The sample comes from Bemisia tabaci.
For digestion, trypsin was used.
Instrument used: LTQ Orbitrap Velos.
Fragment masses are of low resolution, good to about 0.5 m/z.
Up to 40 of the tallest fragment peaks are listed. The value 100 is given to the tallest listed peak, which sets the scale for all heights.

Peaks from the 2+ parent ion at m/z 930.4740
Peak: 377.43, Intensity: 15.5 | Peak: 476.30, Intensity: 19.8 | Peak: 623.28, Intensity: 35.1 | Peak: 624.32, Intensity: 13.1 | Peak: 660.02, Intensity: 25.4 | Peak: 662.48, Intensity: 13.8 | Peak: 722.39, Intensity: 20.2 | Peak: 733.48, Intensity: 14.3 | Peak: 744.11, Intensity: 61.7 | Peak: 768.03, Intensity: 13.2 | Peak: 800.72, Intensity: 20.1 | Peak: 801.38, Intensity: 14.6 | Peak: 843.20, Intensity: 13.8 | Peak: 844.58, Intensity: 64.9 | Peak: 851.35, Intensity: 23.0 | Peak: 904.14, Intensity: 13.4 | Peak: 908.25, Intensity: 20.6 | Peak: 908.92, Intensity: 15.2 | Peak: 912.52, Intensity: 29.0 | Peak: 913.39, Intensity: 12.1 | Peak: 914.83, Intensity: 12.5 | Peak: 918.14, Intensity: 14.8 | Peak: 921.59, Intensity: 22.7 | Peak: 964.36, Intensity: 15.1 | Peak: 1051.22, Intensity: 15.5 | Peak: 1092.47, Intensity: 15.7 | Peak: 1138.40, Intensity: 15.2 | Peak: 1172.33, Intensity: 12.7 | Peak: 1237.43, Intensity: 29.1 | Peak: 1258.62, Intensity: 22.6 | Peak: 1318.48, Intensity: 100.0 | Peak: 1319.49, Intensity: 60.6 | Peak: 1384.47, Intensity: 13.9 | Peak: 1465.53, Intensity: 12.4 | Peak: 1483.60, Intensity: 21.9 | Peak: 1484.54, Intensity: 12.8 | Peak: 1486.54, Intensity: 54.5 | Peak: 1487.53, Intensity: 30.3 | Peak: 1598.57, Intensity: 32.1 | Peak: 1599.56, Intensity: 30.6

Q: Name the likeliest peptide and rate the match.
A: TASNPAPEKIEVFVDDK (0.99)

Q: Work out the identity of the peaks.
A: 476.30 y4, 623.28 y5 +F, 722.39 y6 +V, 851.35 y7 +E, 964.36 y8 +I, 1092.47 y9 +K, 1318.48 y11 +PE, 660.02 y11++, 1486.54 y13 +PA, 744.11 y13++, 800.72 y14++ +N, 844.58 y15++ +S, 768.03 b8, 1138.40 b11 +KIE, 1237.43 b12 +V, 1384.47 b13 +F, 1483.60 b14 +V, 1598.57 b15 +D, 1465.53 b14-H2O, 921.59 precursor-H2O++, 624.32 y5 isotope, 1319.49 y11 isotope, 1484.54 b14 isotope, 1487.53 y13 isotope, 1599.56 b15 isotope